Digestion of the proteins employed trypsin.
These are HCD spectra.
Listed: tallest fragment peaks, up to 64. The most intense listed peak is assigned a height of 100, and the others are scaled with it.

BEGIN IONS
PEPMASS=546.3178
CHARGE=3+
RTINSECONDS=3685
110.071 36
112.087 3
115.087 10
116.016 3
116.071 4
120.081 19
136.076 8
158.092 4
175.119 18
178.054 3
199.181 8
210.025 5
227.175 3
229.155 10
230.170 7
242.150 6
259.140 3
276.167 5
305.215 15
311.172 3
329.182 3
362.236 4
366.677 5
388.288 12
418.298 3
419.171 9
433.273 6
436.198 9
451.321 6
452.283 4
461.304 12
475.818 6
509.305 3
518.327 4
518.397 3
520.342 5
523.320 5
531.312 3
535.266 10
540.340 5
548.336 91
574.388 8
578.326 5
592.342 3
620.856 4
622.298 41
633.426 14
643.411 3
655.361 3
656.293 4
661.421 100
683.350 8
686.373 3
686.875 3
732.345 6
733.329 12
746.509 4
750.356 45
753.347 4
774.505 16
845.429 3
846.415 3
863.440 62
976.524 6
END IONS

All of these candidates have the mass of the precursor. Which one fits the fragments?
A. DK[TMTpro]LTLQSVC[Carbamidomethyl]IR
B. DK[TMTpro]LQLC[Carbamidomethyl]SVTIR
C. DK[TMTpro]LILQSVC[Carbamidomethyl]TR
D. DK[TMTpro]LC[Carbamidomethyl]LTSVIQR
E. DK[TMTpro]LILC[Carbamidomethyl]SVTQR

Select C (DK[TMTpro]LILQSVC[Carbamidomethyl]TR). For the b and y ions, the match counts are 4 for A, 4 for B, 11 for C, 4 for D and 7 for E.

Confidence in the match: 99%
Annotated peaks: imm(R-NH3) = 112.087; y1-NH3 = 158.092; y1 = 175.119; int(LI-CO) = 199.181; int(LI) = 227.175; int(LQ) = 242.150; y2-NH3 = 259.140; y2 = 276.167; cleaved tag = 305.215; int(LQS-H2O) = 311.172; int(LQS) = 329.182; y6-H2O²⁺ = 366.677; y3-NH3 = 419.171; y3 = 436.198; a2 = 520.342; b2-NH3 = 531.312; y4 = 535.266; b2 = 548.336; y5 = 622.298; a3 = 633.426; b3-H2O = 643.411; b3 = 661.421; y6-H2O = 732.345; y6-NH3 = 733.329; a4 = 746.509; y6 = 750.356; b4 = 774.505; y7-H2O = 845.429; y7-NH3 = 846.415; y7 = 863.440; y8 = 976.524